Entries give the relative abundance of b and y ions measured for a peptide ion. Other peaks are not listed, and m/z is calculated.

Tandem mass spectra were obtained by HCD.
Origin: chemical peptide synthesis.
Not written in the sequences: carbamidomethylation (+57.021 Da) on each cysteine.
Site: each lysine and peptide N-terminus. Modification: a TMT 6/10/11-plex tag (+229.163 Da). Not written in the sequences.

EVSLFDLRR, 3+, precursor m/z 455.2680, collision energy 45
175.119 100 y(1)
359.213 94 b(1)
222.656 70 y(3)++
545.313 54 b(3)
458.281 51 b(2)
331.220 36 y(2)
444.304 6 y(3)
658.397 6 b(4)
166.114 5 y(2)++
410.245 4 y(6)++
920.493 3 b(6)
280.169 2 y(4)++
353.703 2 y(5)++
453.761 2 y(7)++
503.296 2 y(8)++
559.331 1 y(4)
706.399 1 y(5)
805.466 1 b(5)

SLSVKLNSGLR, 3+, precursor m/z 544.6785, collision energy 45
175.119 100 y(1)
487.326 71 b(5)++
517.318 66 b(3)
317.202 50 b(1)
430.286 31 b(2)
616.387 29 b(4)
600.889 27 b(7)++
659.383 24 y(6)
543.868 18 b(6)++
546.299 18 y(5)
672.916 18 b(9)++
432.257 15 y(4)
644.405 14 b(8)++
729.458 14 b(10)++
658.417 13 y(10)++
601.875 12 y(9)++
345.224 10 y(3)
1016.641 8 y(7)
558.359 7 y(8)++
288.203 6 y(2)
1202.742 6 y(9)
1115.710 5 y(8)
508.824 4 y(7)++

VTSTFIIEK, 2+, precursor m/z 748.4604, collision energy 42
376.276 100 y(1)
618.366 94 b(4)
765.434 85 b(5)
329.239 77 b(1)
878.518 64 b(6)
505.318 58 y(2)
430.286 47 b(2)
517.318 34 b(3)
731.486 26 y(4)
991.603 16 b(7)
1167.682 14 y(8)
1120.645 10 b(8)
979.603 9 y(6)
1066.635 9 y(7)